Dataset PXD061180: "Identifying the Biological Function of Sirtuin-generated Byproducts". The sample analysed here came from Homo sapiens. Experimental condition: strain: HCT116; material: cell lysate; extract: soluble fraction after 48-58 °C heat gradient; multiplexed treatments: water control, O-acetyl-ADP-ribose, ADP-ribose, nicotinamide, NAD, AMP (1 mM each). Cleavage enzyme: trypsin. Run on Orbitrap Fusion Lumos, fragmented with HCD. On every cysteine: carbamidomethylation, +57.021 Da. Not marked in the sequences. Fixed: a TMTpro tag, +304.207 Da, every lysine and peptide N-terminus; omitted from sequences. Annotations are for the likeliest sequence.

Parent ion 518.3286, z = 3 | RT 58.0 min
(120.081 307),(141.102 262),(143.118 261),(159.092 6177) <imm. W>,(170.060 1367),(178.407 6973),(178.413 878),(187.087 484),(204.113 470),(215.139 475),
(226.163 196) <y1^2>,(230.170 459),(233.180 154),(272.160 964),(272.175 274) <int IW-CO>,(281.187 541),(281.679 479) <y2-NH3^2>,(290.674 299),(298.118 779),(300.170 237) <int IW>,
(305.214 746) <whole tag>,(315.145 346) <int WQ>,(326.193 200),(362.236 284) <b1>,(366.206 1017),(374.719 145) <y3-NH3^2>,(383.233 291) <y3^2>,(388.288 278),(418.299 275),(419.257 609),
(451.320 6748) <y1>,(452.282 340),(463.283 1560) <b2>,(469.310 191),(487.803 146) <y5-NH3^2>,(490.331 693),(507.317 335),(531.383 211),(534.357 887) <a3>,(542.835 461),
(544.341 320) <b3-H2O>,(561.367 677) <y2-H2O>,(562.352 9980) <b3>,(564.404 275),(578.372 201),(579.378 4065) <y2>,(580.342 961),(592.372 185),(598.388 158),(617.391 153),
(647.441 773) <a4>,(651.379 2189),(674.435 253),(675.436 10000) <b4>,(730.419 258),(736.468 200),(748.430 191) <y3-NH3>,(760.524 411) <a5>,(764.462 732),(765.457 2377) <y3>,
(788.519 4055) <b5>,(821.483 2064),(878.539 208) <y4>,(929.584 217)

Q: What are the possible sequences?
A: GTVLIWQK
Match probability: 99%